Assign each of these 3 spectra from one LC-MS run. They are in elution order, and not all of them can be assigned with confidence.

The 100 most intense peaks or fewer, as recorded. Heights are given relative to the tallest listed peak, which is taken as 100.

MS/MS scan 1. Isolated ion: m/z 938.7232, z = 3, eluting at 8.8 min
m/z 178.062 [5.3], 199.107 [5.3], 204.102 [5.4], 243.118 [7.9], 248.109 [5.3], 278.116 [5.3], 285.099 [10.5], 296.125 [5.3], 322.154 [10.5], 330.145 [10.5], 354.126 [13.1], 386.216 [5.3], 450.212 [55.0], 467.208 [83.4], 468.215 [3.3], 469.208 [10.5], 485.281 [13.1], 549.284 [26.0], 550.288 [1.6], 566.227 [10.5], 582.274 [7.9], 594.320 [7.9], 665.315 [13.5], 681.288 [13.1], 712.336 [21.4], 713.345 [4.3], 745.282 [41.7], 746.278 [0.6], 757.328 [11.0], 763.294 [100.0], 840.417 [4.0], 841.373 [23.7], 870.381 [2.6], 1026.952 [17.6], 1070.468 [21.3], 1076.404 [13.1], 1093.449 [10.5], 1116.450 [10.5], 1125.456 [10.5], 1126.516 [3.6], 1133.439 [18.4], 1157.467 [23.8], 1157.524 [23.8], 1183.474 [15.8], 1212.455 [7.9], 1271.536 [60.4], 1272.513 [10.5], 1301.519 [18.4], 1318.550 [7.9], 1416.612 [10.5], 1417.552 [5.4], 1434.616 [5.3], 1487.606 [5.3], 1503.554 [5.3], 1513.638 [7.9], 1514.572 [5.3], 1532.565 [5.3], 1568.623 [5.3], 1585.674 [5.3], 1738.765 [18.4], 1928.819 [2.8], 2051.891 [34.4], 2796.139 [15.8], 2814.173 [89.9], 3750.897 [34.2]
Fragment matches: 322.15 is y2 +M(ox)R, 450.21 is y3 +Q, 549.28 is y4 +V, 712.34 is y5 +Y, 840.42 is y6 +Q, 1070.47 is y8 +DD, 1157.47 is y9 +S, 1271.54 is y10 +N, 1513.64 is y12 +NQ, 757.33 is y12++, 841.37 is y14++ +PA, 1738.77 is y15 +G, 2051.89 is y18 +PTD, 285.10 is b2 +HM(ox), 243.12 is b4++ +SL, 582.27 is b5 +P, 763.29 is b6 +T(ph), 1076.40 is b9 +PTD, 1133.44 is b10 +G, 1301.52 is b12 +PA, 386.22 is y3-CH4SO, 469.21 is y7-H2O++, 354.13 is b3-H2O, 467.21 is b4-H2O, 665.32 is b6-H3PO4, 745.28 is b6-H2O, 1212.46 is b11-H2O, 2814.17 is parent, 330.15 is int QNS, 468.22 is int PTDGP, 550.29 is y4 M+1, 713.35 is y5 M+1
Top candidate: HM(ox)SLPT(ph)PTDGPANQNSDDQYVQM(ox)R 50%; HM(ox)S(ph)LPTPTDGPANQNSDDQYVQM(ox)R 45%
Positional isomers that this scan does not fully resolve.
Measured neutral mass: 2813.148 Da

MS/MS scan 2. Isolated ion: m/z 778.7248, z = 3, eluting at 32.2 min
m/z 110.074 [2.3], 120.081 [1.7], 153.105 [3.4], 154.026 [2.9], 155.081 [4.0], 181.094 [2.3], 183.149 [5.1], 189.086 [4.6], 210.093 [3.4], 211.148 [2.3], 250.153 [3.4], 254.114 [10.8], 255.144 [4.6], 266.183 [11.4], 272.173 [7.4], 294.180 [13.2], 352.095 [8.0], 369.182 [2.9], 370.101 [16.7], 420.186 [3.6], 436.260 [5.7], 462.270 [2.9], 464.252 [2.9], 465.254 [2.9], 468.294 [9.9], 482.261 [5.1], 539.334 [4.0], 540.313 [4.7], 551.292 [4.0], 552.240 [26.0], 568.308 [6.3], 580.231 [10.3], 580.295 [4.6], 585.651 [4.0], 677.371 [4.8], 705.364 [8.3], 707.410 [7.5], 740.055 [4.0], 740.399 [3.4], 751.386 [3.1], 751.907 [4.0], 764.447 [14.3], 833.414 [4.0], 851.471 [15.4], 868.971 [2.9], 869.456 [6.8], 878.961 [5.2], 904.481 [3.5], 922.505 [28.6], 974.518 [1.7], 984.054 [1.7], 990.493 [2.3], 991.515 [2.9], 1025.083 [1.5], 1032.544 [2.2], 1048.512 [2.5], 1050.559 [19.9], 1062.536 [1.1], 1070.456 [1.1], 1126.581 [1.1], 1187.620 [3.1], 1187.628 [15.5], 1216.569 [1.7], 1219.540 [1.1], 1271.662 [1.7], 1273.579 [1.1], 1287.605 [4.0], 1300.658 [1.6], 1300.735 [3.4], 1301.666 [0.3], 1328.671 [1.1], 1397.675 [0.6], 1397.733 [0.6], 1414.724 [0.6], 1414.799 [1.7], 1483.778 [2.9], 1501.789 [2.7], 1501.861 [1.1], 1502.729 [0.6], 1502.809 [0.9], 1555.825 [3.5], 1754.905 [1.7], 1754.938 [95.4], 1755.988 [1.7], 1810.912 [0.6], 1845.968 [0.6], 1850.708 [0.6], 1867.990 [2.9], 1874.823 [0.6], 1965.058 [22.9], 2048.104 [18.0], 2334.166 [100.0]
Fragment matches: 272.17 is y2 +PR, 468.29 is y4 +PV, 539.33 is y5 +A, 707.41 is y7 +PA, 764.45 is y8 +G, 851.47 is y9 +S, 922.51 is y10 +A, 1050.56 is y11 +Q, 1187.63 is y12 +H, 1300.74 is y13 +L, 1501.79 is y15 +SN, 751.39 is y15++, 1754.94 is y18 +PGV, 1867.99 is y19 +I, 1965.06 is y20 +P, 189.09 is b2 +ST, 370.10 is b3 +T(ph), 580.23 is b5 +PI, 255.14 is y2-NH3, 904.48 is y10-H2O, 1032.54 is y11-H2O, 1397.73 is y14-NH3, 1483.78 is y15-H2O, 868.97 is y18-H2O++, 869.46 is y18-NH3++, 974.52 is y20-NH3++, 2048.10 is y21-H3PO4, 352.10 is b3-H2O, 369.18 is b4-H3PO4, 482.26 is b5-H3PO4, 552.24 is a5, 2334.17 is parent, 155.08 is int PG, 294.18 is int PVP, 568.31 is int PGVSNL
Top candidate: STT(ph)PIPGVSNLHQASGPAAPVPR 90%; S(ph)TTPIPGVSNLHQASGPAAPVPR 5%
Positional isomers that this scan does not fully resolve.
Chemical formula: C98H161N30O34P; Calculated monoisotopic mass: 2333.1529 Da; Precursor mass error: -0.1 ppm; Measured neutral mass: 2333.153 Da

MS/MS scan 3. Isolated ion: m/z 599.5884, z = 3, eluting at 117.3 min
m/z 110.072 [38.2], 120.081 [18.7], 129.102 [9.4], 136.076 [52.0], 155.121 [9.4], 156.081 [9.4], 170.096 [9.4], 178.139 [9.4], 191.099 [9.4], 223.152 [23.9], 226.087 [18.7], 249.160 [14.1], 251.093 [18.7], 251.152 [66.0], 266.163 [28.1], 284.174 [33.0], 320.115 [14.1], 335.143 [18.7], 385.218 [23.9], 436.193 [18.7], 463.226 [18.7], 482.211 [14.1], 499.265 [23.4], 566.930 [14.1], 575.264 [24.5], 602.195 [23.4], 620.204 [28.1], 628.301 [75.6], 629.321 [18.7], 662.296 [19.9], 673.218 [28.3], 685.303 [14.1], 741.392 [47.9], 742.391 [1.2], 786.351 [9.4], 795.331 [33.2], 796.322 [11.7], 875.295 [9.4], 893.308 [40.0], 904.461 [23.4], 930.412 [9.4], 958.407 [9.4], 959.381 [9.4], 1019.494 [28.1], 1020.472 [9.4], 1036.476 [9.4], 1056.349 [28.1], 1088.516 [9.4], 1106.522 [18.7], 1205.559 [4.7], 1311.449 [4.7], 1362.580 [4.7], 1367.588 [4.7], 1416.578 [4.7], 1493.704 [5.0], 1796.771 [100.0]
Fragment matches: 284.17 is y2 +HK, 385.22 is y3 +T, 499.27 is y4 +N, 628.30 is y5 +E, 741.39 is y6 +L, 904.46 is y7 +Y, 1019.49 is y8 +D, 1106.52 is y9 +S, 251.15 is b2 +HL, 620.20 is b5 +S(ph)DS, 893.31 is b8 +ASD, 1056.35 is b9 +Y, 129.10 is y1-H2O, 266.16 is y2-H2O, 1088.52 is y9-H2O, 1362.58 is y12-NH3, 602.20 is b5-H2O, 795.33 is b8-H3PO4, 875.30 is b8-H2O, 958.41 is b9-H3PO4, 223.15 is a2, 566.93 is parent-H3PO4+++, 110.07 is imm(H), 136.08 is imm(Y), 742.39 is y6 M+1
Top candidate: HLS(ph)DSASDYLENTHK 80%; HLSDS(ph)ASDYLENTHK 15%
Positional isomers that this scan does not fully resolve.
Measured neutral mass: 1795.743 Da

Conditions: Sample details: organism: Physcomitrella patens. Protease: trypsin. Instrument used: TripleTOF 5600.